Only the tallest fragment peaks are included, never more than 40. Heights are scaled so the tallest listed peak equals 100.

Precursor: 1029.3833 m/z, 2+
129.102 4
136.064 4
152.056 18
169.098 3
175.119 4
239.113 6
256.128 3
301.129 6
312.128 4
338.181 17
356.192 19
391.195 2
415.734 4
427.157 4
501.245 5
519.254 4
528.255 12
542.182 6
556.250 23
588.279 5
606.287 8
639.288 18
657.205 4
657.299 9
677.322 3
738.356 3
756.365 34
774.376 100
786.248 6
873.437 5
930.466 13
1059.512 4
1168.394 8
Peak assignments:
ion	m/z
y3 +HTV	356.19
y4 +Y	519.25
y5 +S	606.29
y6 +A	677.32
y7 +P	774.38
y8 +V	873.44
y9 +G	930.47
y10 +E	1059.51
y3-H2O	338.18
y4-H2O	501.25
y5-H2O	588.28
y7-H2O	756.37
b4-H3PO4	312.13
b5-H3PO4	427.16
b6-H3PO4	542.18
b7-H3PO4	657.21
b8-H3PO4	786.25
int(PA)	169.10
int(HT)	239.11
int(PAS)	256.13
int(YH)	301.13
int(PASYH)	556.25
int(PASYHT)	657.30
Rank 1: GGQS[Phospho]DDDEDEGVPASYHTV
Probability: 99%
Modifications: phosphorylation on S4
Calculated monoisotopic mass: 2056.7535 Da
Explained intensity: 79%
Bonds covered: 8 of 18
From protein: Golgi-specific brefeldin A-resistance guanine nucleotide exchange factor 1 (GBF1, Q92538)
Species: Homo sapiens
Neutral mass: 2056.752 Da
Termini: one end was not made by the enzyme
Order not fixed by the main ion series: G1-D9, H17-V19

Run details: Biological source: Homo sapiens. Conditions of this sample: material: cancer cell line. Enzyme: trypsin. MS instrument: Q Exactive Plus.